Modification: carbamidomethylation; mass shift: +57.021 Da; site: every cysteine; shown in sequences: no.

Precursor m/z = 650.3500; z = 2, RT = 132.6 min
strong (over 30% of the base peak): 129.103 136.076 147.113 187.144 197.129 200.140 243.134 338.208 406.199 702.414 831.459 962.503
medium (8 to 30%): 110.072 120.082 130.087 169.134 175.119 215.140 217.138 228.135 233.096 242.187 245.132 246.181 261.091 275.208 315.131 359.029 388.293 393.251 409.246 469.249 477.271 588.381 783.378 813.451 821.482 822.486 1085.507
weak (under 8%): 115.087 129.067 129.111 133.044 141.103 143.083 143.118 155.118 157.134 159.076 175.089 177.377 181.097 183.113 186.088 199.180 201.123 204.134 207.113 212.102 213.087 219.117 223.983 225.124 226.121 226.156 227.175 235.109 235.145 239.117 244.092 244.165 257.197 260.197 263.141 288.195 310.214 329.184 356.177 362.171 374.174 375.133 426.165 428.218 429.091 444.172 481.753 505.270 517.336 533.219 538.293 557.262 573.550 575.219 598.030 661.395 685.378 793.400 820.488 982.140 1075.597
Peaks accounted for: 831.459 -> y7, 338.208 -> b3, 962.503 -> y8, 129.103 -> y1-H2O, 702.414 -> y6, 147.113 -> y1, 243.134 -> int(EL), 197.129 -> a2, 275.208 -> y2, 130.087 -> y1-NH3, 261.091 -> int(ME), 217.138 -> int(LM-CO), 388.293 -> y3, 215.140 -> int(EL-CO), 783.378 -> b7, 813.451 -> y7-H2O, 242.187 -> int(LK), 315.131 -> int(ENA), 245.132 -> int(LM), 233.096 -> int(ME-CO), 469.249 -> b4, 310.214 -> a3, 444.172 -> int(ENAE), 517.336 -> y4, 538.293 -> y9^2, 257.197 -> y2-H2O, 428.218 -> int(NAEL), 207.113 -> b2-H2O, 186.088 -> int(NA), 374.174 -> int(LME), 225.124 -> b2, 375.133 -> int(MEN), 481.753 -> y8^2, 227.175 -> int(IL), 244.092 -> int(EN), 199.180 -> int(IL-CO)
Likeliest peptide: [Gln->pyro-Glu]-QILMENAELKK
Estimated confidence: 90%
Molecular formula: C57H98N14O18S; Precursor mass error: -3.8 ppm; Protein match: Afadin- and alpha-actinin-binding protein (SSX2IP, Q9Y2D8); Location: 269-279; Order not fixed by the main ion series: Q1-I2, N6-A7

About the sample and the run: The sample comes from Homo sapiens. The sample: strain: HEK293T; material: cells; method: Q Exactive, data-dependent MS/MS. The proteins were cleaved with trypsin. Fragment ions were generated by HCD.